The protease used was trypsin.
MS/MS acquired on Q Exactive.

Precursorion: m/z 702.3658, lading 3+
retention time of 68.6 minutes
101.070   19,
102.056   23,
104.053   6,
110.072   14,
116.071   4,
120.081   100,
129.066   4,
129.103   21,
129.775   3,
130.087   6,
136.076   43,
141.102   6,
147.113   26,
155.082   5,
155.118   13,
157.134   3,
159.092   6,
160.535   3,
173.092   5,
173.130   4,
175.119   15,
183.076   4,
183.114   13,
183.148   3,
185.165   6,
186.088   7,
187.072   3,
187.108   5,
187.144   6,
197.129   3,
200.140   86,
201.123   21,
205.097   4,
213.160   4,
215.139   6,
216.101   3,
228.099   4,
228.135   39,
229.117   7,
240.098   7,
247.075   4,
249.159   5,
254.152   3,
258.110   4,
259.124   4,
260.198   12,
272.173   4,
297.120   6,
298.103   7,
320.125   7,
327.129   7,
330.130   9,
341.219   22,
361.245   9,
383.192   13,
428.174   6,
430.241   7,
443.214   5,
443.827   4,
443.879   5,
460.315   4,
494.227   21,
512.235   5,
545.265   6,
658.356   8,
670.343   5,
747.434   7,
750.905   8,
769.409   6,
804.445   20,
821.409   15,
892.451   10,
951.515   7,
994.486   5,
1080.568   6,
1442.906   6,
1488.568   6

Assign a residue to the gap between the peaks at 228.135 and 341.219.
They sit 113.084 apart, and that matches leucine or isoleucine (L/I) (residue mass 113.084).

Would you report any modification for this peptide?
No, nothing to report.

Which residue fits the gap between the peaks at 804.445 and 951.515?
A difference of 147.070 is observed; it matches phenylalanine (F), residue mass 147.068.

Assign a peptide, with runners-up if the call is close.
1. NILVDDVEQGAFGDATVTLK, probability 99%

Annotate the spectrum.
Imm-Q (101.070), Imm-E (102.056), Imm-F (120.081), int(GA) (129.066), y1-H2O (129.103), y1-NH3 (130.087), y1 (147.113), int(AT-H2O) (155.082), int(AT) (173.092), int(TV-CO) (173.130), int(TV-H2O) (183.114), int(LV-CO) (185.165), int(QG) (186.088), int(DA) (187.072), int(TL-CO) (187.144), int(TL-H2O) (197.129), a2 (200.140), int(TV) (201.123), int(FG) (205.097), int(LV) (213.160), int(TL) (215.139), b2 (228.135), int(VE) (229.117), int(EQ-H2O) (240.098), int(EQ) (258.110), y2 (260.198), int(FGD) (320.125), int(VDD) (330.130), b3 (341.219), y3 (361.245), int(LVDD) (443.214), y4 (460.315), b6 (670.343), y7 (747.434), b7 (769.409), y8 (804.445), y9 (951.515)